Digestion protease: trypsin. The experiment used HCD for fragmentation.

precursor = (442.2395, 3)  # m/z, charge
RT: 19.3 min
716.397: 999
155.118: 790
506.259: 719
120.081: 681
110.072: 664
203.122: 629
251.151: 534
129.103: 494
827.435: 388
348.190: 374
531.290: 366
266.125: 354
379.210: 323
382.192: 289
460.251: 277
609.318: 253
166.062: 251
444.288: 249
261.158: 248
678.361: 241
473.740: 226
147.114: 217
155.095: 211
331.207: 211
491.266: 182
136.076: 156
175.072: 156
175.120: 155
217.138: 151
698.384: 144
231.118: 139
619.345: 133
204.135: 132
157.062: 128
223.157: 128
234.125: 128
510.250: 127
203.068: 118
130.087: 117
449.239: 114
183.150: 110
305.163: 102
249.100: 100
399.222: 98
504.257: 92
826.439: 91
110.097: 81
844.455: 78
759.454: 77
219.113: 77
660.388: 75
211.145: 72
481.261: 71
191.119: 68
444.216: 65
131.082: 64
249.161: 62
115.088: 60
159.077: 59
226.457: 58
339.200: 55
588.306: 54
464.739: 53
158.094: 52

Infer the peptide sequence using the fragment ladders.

Precursor neutral mass is 1323.697 Da (m/z 442.2395, charge state 3+).

For the y series, read from the C-terminus and start from water plus a proton (19.018):
y1 147.114: +128.096 = K
y2 204.135: +57.021 = G
y3 261.158: +57.023 = G
y4 348.190: +87.032 = S
y5 449.239: +101.049 = T
y6 506.259: +57.020 = G
y7 619.345: +113.086 = L/I
y8 716.397: +97.052 = P
y9 844.455: +128.058 = Q
MH+ minus the last y ion: 480.25 = a stretch of undetermined residues

b ions read from the N-terminal end; the starting point is a proton (1.007):
b2 231.118: +230.111 = a gap that fits M + V (order open)
b4 481.261: +250.143 = a gap that fits H + L/I (order open)
b5 609.318: +128.057 = Q

The steps fix <230.111><250.143>QPLGTSGGK, where a mass stands for residues that they leave open. L = Leu or Ile.

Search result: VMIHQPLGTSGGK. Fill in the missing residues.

230.111 Da is VM, whose residues add up to 230.109.
250.143 Da is IH, whose residues add up to 250.143.
Calculated mass 1323.697 Da; observed 1323.697 Da.

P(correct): 99%
Labelled peaks:
y1: 147.114
y2: 204.135
y3: 261.158
y3++: 131.082
y4: 348.190
y5: 449.239
y6: 506.259
y7: 619.345
y8: 716.397
y9: 844.455
y10++: 491.266
b2: 231.118
b4: 481.261
b5: 609.318
b5++: 305.163
y1-H2O: 129.103
y1-NH3: 130.087
y8-H2O: 698.384
y9-H2O: 826.439
y9-NH3: 827.435
a2: 203.122
internal-GT: 159.077
internal-PL-CO: 183.150
internal-PL: 211.145
internal-IH-CO: 223.157
internal-IH: 251.151
internal-HQ: 266.125
internal-IHQ: 379.210
internal-MIH: 382.192
internal-MIHQ: 510.250
imm. H: 110.072